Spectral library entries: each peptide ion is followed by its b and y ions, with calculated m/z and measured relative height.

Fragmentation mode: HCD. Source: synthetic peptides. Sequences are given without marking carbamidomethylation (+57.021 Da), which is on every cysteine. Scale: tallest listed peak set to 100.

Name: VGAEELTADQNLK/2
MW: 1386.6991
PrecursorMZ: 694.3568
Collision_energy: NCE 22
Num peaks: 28
147.113 22 y(1)
157.097 15 b(2)
228.134 24 b(3)
260.197 9 y(2)
357.177 42 b(4)
374.240 15 y(3)
451.751 1 y(8)^2+
486.219 40 b(5)
502.298 20 y(4)
516.272 2 y(9)^2+
580.793 10 y(10)^2+
599.304 52 b(6)
616.312 16 y(11)^2+
617.325 46 y(5)
644.823 10 y(12)^2+
688.362 68 y(6)
700.351 15 b(7)
771.388 11 b(8)
789.410 100 y(7)
886.415 6 b(9)
902.494 44 y(8)
1014.474 4 b(10)
1031.537 29 y(9)
1128.517 2 b(11)
1160.579 10 y(10)
1231.616 3 y(11)
1241.601 6 b(12)
1288.638 5 y(12)

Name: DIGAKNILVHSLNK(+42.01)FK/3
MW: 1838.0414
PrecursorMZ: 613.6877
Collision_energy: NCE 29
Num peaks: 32
147.113 16 y(1)
229.118 23 b(2)
286.140 21 b(3)
294.181 10 y(2)
357.177 9 b(4)
413.245 3 b(8)^2+
458.256 66 y(7)^2+
464.287 3 y(3)
485.272 9 b(5)
507.790 11 y(8)^2+
531.309 16 b(10)^2+
564.332 4 y(9)^2+
574.825 13 b(11)^2+
578.330 17 y(4)
599.315 4 b(6)
620.874 3 y(10)^2+
631.367 3 b(12)^2+
677.896 16 y(11)^2+
688.388 3 b(13)^2+
691.414 22 y(5)
712.399 36 b(7)
741.943 24 y(12)^2+
773.441 10 b(14)^2+
777.462 9 y(13)^2+
778.446 88 y(6)
805.972 100 y(14)^2+
825.483 18 b(8)
915.505 62 y(7)
924.551 32 b(9)
1014.573 18 y(8)
1127.657 13 y(9)
1354.784 3 y(11)

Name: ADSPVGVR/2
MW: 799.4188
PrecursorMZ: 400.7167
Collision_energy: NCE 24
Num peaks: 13
175.119 8 y(1)
187.071 46 b(2)
215.642 2 y(4)^2+
264.169 100 y(5)^2+
274.103 16 b(3)
274.187 3 y(2)
307.685 56 y(6)^2+
331.209 52 y(3)
371.156 1 b(4)
430.277 50 y(4)
527.330 92 y(5)
614.362 65 y(6)
729.389 15 y(7)

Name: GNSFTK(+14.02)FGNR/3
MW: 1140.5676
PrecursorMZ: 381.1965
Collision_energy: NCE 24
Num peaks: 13
172.072 11 b(2)
175.119 2 y(1)
247.130 1 y(4)^2+
259.104 2 b(3)
289.162 1 y(2)
346.183 11 y(3)
368.709 66 y(6)^2+
442.243 33 y(7)^2+
485.759 100 y(8)^2+
493.252 16 y(4)
542.780 1 y(9)^2+
635.362 2 y(5)
736.410 2 y(6)

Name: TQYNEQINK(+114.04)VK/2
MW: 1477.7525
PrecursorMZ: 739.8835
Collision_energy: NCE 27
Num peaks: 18
147.113 14 y(1)
230.114 97 b(2)
246.181 12 y(2)
393.177 18 b(3)
488.319 10 y(3)
507.220 5 b(4)
602.362 33 y(4)
625.330 25 y(9)^2+
636.262 9 b(5)
689.360 4 y(10)^2+
715.446 25 y(5)
764.321 4 b(6)
843.505 26 y(6)
877.405 6 b(7)
972.547 32 y(7)
1086.590 50 y(8)
1249.654 100 y(9)
1332.654 4 b(10)

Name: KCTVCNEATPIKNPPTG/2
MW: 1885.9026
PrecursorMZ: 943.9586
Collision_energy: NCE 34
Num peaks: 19
177.087 3 y(2)
274.140 25 y(3)
289.133 3 b(2)
371.193 100 y(4)
390.181 2 b(3)
485.235 4 y(5)
489.249 3 b(4)
613.330 4 y(6)
649.280 2 b(5)
758.866 3 b(13)^2+
763.323 1 b(6)
807.392 2 b(14)^2+
823.467 5 y(8)
892.365 3 b(7)
963.402 4 b(8)
1064.450 11 b(9)
1274.587 3 b(11)
1402.682 1 b(12)
1516.725 1 b(13)

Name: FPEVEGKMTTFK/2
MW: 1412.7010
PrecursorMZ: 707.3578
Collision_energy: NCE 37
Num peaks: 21
147.113 81 y(1)
245.128 87 b(2)
294.181 62 y(2)
374.171 84 b(3)
395.229 35 y(3)
471.242 9 y(8)^2+
473.239 24 b(4)
496.277 60 y(4)
520.776 13 y(9)^2+
585.297 19 y(10)^2+
627.317 69 y(5)
633.824 65 y(11)^2+
659.304 7 b(6)
755.412 20 y(6)
787.398 12 b(7)
812.433 93 y(7)
941.476 93 y(8)
1040.544 100 y(9)
1120.534 9 b(10)
1169.587 73 y(10)
1266.640 13 y(11)

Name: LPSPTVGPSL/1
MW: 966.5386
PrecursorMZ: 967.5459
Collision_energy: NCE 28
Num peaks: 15
211.144 6 b(2)
298.176 16 b(3)
316.187 16 y(3)
373.208 20 y(4)
395.229 4 b(4)
472.277 16 y(5)
496.277 25 b(5)
573.324 3 y(6)
595.345 84 b(6)
652.366 52 b(7)
670.377 100 y(7)
749.419 2 b(8)
757.409 21 y(8)
836.451 13 b(9)
854.462 32 y(9)

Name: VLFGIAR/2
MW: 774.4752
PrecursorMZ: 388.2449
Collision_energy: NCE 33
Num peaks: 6
175.119 75 y(1)
213.160 13 b(2)
246.156 5 y(2)
416.262 37 y(4)
563.330 100 y(5)
676.414 20 y(6)

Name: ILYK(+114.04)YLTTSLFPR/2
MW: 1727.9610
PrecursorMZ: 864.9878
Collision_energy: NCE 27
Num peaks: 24
175.119 4 y(1)
227.175 21 b(2)
272.172 40 y(2)
390.239 5 b(3)
419.240 28 y(3)
532.324 6 y(4)
619.356 20 y(5)
632.377 25 b(4)
670.372 25 y(10)^2+
720.404 29 y(6)
751.904 80 y(11)^2+
795.440 22 b(5)
808.446 23 y(12)^2+
821.452 57 y(7)
908.524 20 b(6)
934.536 58 y(8)
1009.572 9 b(7)
1097.599 100 y(9)
1110.619 5 b(8)
1197.651 2 b(9)
1310.735 7 b(10)
1339.737 20 y(10)
1457.804 14 b(11)
1502.800 16 y(11)

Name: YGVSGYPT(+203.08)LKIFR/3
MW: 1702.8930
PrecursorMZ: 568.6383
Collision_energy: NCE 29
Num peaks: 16
175.119 6 y(1)
221.092 100 b(2)
320.160 25 b(3)
322.187 7 y(2)
407.193 10 b(4)
435.271 11 y(3)
464.214 13 b(5)
539.319 7 y(7)^2+
563.366 13 y(4)
627.277 11 b(6)
649.361 3 y(9)^2+
676.450 7 y(5)
692.877 16 y(10)^2+
742.411 20 y(11)^2+
770.922 6 y(12)^2+
1077.630 11 y(7)

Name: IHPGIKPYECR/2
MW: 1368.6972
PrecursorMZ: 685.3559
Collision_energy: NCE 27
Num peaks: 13
175.119 2 y(1)
251.150 39 b(2)
335.150 4 y(2)
518.309 2 b(5)
560.284 100 y(9)^2+
628.814 8 y(10)^2+
646.404 1 b(6)
724.308 12 y(5)
852.403 5 y(6)
965.487 1 y(7)
1022.509 5 y(8)
1035.562 2 b(9)
1119.562 63 y(9)

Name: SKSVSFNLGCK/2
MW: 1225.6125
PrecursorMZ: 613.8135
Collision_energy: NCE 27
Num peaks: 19
147.113 7 y(1)
216.134 100 b(2)
303.166 20 b(3)
307.143 9 y(2)
364.165 19 y(3)
402.235 15 b(4)
477.249 9 y(4)
489.267 4 b(5)
570.298 17 y(10)^2+
591.292 12 y(5)
636.335 2 b(6)
738.360 14 y(6)
750.378 2 b(7)
825.392 50 y(7)
863.462 2 b(8)
920.484 2 b(9)
924.461 25 y(8)
1011.493 100 y(9)
1080.514 2 b(10)

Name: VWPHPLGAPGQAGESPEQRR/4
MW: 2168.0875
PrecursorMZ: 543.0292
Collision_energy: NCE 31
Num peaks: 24
175.119 2 y(1)
230.143 1 y(3)^2+
286.155 11 b(2)
386.707 5 y(6)^2+
437.885 13 y(12)^3+
459.279 1 y(3)
479.739 8 y(8)^2+
515.257 12 y(9)^2+
520.267 2 b(4)
550.617 7 y(16)^3+
579.286 5 y(10)^2+
596.303 12 y(17)^3+
607.797 15 y(11)^2+
628.654 6 y(18)^3+
656.324 18 y(12)^2+
690.680 3 y(19)^3+
691.842 2 y(13)^2+
720.353 14 y(14)^2+
772.406 2 y(6)
776.895 7 y(15)^2+
787.425 1 b(7)
825.421 100 y(16)^2+
858.462 8 b(8)
893.951 2 y(17)^2+